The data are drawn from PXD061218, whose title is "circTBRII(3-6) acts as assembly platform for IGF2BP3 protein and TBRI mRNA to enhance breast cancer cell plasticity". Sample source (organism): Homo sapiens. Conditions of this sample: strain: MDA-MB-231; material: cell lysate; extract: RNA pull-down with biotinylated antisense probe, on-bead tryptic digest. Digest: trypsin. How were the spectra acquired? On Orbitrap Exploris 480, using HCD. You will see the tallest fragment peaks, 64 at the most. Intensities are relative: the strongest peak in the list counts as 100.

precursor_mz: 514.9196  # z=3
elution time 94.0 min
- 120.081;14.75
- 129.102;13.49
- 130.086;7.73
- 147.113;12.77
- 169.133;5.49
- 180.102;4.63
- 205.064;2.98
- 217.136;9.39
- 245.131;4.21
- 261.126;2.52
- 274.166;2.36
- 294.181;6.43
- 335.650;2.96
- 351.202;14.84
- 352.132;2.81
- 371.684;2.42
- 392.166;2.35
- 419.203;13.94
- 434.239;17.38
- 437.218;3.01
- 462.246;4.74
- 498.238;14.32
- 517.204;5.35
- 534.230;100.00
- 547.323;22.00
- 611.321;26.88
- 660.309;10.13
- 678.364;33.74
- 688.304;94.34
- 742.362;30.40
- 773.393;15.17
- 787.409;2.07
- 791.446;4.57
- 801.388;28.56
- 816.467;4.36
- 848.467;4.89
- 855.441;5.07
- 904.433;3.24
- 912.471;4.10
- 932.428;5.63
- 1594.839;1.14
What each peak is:
- Imm-F, 120.081
- y1-H2O, 129.102
- y1-NH3, 130.086
- y1, 147.113
- internal-M(ox)G, 205.064
- internal-LM-CO, 217.136
- internal-LM, 245.131
- internal-LM(ox), 261.126
- y2, 294.181
- b6-H2O++, 335.650
- y3, 351.202
- internal-M(ox)GF, 352.132
- y6++, 371.684
- internal-MLM(ox), 392.166
- b3, 419.203
- y4-CH4SO, 434.239
- y4, 498.238
- b4-NH3, 517.204
- b4, 534.230
- y5-CH4SO, 547.323
- y5, 611.321
- a6, 660.309
- y6-CH4SO, 678.364
- b6, 688.304
- y6, 742.362
- a7, 773.393
- y7-CH4SO, 791.446
- b7, 801.388
- y8-CH4SO, 848.467
- y7, 855.441
- a8, 904.433
- y8, 912.471
- b8, 932.428
Peptide: RFDDPGLMLM(ox)GFK
Match confidence: very strong, 99%
PTMs: oxidation on M10; Elemental formula: C69H107N17O19S2; Calculated monoisotopic mass: 1541.7371 Da; Error: -0.1 ppm; Intensity explained: 95%; Cleavages seen: 10 of 12; Protein: X-ray repair cross-complementing protein 6 (XRCC6, P12956); Organism: Homo sapiens; Measured neutral mass: 1541.737 Da